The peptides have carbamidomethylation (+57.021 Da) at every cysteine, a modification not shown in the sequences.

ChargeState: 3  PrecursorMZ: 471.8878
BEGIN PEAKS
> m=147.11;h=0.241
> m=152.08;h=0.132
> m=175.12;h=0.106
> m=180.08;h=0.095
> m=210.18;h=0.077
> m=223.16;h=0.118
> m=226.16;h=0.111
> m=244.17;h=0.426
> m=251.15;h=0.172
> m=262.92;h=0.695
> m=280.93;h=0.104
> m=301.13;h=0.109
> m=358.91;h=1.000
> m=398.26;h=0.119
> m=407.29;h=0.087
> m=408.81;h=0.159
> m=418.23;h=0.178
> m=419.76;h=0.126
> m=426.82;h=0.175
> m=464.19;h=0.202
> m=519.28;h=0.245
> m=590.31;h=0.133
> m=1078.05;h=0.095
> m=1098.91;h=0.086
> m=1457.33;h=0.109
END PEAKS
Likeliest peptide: YYHISCATSSPK (99%)
Precursor error: +1.5 ppm
Cleavages seen: 6 of 11
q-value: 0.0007
Observed mass: 1412.642 Da
Assigned peaks: 244.17 [y2], 519.28 [y5], 147.11 [y1], 464.19 [b3], 418.23 [y4], 590.31 [y6], 226.16 [y2-H2O]

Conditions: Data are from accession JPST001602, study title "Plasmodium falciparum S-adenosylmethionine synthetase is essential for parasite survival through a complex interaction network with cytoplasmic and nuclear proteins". Digestion protease: trypsin. The technique used to fragment the peptides was HCD.